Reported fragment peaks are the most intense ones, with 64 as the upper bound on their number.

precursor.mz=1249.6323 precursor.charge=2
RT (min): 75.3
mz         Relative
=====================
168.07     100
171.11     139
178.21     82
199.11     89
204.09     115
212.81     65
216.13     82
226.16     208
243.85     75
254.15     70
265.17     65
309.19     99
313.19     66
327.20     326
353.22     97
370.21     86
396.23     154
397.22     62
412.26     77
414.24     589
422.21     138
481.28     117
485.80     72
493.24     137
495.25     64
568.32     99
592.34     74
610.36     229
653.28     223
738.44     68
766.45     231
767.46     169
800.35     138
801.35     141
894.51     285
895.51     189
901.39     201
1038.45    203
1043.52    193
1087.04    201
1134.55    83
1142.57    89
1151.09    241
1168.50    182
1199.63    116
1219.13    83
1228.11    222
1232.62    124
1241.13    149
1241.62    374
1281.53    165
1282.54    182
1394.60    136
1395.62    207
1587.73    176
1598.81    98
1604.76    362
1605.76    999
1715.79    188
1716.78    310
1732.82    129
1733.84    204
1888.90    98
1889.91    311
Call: TPKSPVGVQPILNEHTFC[+57.0215]AGMSK [confident, 99%]
Elemental formula: C109H176N30O33S2
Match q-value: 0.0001
Organism: Macaca mulatta
Fragment ions:
ion	m/z
y4	422.21
y5	493.24
y6	653.28
y7	800.35
y8	901.39
y9	1038.45
y11	1281.53
y12	1394.60
y14	1604.76
y15	1732.82
y17	1888.90
b2	199.11
b3	327.20
b4	414.24
b6	610.36
b8	766.45
b9	894.51
y2-H2O	216.13
y14-NH3	1587.73
y15-NH3	1715.79
b3-H2O	309.19
b4-H2O	396.23
b6-H2O	592.34
a2	171.11
PK internal	226.16
PVG internal	254.15
PKS internal	313.19
PVGV internal	353.22
KSPV internal	412.26
PVGVQ internal	481.28
y7 isotope	801.35
y11 isotope	1282.54
y15-NH3 isotope	1716.78

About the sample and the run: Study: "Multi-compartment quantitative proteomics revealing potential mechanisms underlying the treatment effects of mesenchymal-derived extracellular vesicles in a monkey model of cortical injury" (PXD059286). Sample origin: Macaca mulatta. The sample: material: depleted plasma; health: cortical injury of primary motor cortex; time: 14 days after injury (before second infusion). The digest was prepared with trypsin. Instrument: Orbitrap Fusion Lumos (fragmentation by HCD).